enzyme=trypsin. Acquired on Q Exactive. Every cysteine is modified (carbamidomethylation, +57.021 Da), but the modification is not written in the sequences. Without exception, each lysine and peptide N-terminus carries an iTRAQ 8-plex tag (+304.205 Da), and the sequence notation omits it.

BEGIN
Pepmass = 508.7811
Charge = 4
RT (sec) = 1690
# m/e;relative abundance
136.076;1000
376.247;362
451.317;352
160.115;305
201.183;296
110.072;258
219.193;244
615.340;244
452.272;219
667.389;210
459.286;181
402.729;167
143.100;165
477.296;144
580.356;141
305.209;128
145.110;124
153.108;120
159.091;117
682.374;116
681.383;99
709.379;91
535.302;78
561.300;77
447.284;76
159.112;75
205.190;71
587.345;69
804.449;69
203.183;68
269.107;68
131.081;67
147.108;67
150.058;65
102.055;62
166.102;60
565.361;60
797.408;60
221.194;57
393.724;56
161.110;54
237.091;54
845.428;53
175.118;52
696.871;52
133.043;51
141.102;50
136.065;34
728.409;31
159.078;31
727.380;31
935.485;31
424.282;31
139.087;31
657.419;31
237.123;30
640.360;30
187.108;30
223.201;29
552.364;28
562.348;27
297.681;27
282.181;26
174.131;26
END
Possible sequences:
1. ATYSALSVMHSEK (99%)
Mods: only the fixed ones; Elemental formula: C75[13C]14H146N22[15N]2O27S; Matched intensity: 51%; Backbone bonds with an ion: 10 of 12; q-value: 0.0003; Order not shown by the fragments: A5-L6, S7-V8
Annotation: 136.076 Y immonium, 376.247 b(1)+, 451.317 y(1)+, 110.072 H immonium, 667.389 y(3)+, 459.286 b(2)-H2O+, 402.729 y(4)++, 477.296 b(2)+, 580.356 y(2)+, 305.209 cleaved tag, 709.379 b(4)-H2O+, 561.300 y(7)++, 159.112 internal SV-CO, 804.449 y(4)+, 269.107 internal MH, 102.055 E immonium, 393.724 y(4)-H2O++, 696.871 y(10)++, 727.380 b(4)+, 935.485 y(5)+, 640.360 b(3)+, 187.108 internal SV, 562.348 y(2)-H2O+